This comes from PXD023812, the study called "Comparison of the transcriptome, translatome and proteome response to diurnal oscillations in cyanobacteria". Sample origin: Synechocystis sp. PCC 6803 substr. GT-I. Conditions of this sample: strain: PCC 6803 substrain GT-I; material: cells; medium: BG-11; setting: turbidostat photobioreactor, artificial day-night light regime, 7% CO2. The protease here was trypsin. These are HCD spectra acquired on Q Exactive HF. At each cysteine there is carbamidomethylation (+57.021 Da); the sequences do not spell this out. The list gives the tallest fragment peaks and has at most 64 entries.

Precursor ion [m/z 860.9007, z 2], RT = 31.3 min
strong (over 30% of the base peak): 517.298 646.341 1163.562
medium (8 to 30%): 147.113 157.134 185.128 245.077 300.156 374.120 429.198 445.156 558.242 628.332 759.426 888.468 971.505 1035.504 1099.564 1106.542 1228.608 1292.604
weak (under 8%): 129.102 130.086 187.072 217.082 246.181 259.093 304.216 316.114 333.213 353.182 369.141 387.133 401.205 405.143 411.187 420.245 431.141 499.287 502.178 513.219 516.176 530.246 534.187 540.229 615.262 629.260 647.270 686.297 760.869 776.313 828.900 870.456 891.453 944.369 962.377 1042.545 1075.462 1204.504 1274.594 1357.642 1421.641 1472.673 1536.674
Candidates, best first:
- LADEEGAM(ox)EIEPSSVK | confident, 99%
Modified residues: oxidation on M8
Molecular formula: C71H117N17O30S
Backbone bonds with an ion: 14 of 15
Protein: Photosystem II reaction center Psb28 protein (slr1739, P73731)
Residues: 60-75
Protein's organism: Synechocystis sp.
Observed mass: 1719.787 Da
Residues the ladder does not order: L1-A2
Matched peaks:
mz,ion
147.113,y1
246.181,y2
333.213,y3
420.245,y4
517.298,y5
646.341,y6
759.426,y7
888.468,y8
1035.504,y9
1106.542,y10
1163.562,y11
1292.604,y12
1421.641,y13
1536.674,y14
185.128,b2
300.156,b3
429.198,b4
558.242,b5
615.262,b6
686.297,b7
962.377,b9
1075.462,b10
1204.504,b11
129.102,y1-H2O
130.086,y1-NH3
499.287,y5-H2O
628.332,y6-H2O
870.456,y8-H2O
971.505,y9-CH4SO
1042.545,y10-CH4SO
1099.564,y11-CH4SO
1228.608,y12-CH4SO
1274.594,y12-H2O
1357.642,y13-CH4SO
1472.673,y14-CH4SO
411.187,b4-H2O
540.229,b5-H2O
944.369,b9-H2O
157.134,a2
401.205,a4
530.246,a5
828.900,p-CH4SO++
187.072,internal AD
217.082,internal DE-CO
245.077,internal DE
259.093,internal EE
316.114,internal ADE
374.120,internal DEE
405.143,internal EGAM(ox)
431.141,internal DEEG
445.156,internal ADEE